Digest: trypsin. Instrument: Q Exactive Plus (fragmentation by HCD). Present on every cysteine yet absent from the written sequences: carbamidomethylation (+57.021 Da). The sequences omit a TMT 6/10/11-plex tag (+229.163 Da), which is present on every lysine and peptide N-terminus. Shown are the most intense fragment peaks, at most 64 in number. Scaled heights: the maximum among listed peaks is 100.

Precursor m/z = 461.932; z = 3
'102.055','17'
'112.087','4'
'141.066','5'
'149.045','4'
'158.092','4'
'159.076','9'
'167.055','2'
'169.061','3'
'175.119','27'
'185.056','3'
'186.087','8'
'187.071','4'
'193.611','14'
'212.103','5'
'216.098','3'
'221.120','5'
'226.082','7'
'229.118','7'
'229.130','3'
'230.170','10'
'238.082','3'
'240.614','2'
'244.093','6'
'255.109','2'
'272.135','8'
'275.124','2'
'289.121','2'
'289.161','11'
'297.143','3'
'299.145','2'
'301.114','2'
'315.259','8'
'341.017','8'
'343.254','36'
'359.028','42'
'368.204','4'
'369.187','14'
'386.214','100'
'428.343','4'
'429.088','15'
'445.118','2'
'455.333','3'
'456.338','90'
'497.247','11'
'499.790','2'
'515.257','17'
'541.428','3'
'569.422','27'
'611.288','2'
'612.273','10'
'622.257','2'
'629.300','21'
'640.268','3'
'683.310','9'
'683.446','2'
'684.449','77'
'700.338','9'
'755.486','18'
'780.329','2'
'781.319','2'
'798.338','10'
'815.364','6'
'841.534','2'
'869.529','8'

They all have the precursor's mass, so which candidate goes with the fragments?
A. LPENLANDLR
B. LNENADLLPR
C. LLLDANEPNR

C = LLLDANEPNR. Matched b and y ions: 2 for A, 2 for B and 14 for C.

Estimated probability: 99%
Matched peaks: y(1) = 175.119 | y(2) = 289.161 | y(3) = 386.214 | y(3)^2 = 193.611 | y(4) = 515.257 | y(5) = 629.300 | y(6) = 700.338 | y(7) = 815.364 | b(1) = 343.254 | b(2) = 456.338 | b(3) = 569.422 | b(4) = 684.449 | b(5) = 755.486 | b(6) = 869.529 | y(1)-NH3 = 158.092 | y(2)-NH3 = 272.135 | y(3)-H2O = 368.204 | y(3)-NH3 = 369.187 | y(4)-H2O = 497.247 | y(5)-H2O = 611.288 | y(5)-NH3 = 612.273 | y(6)-NH3 = 683.310 | y(7)-NH3 = 798.338 | a(1) = 315.259 | a(2) = 428.343 | a(3) = 541.428 | a(6) = 841.534 | internal DA-CO = 159.076 | internal AN = 186.087 | internal DA = 187.071 | internal PN = 212.103 | internal NE-CO = 216.098 | internal NE-H2O = 226.082 | internal LD = 229.118 | internal NE = 244.093 | internal DAN = 301.114 | immonium E = 102.055 | immonium R-NH3 = 112.087 | intact tag = 230.170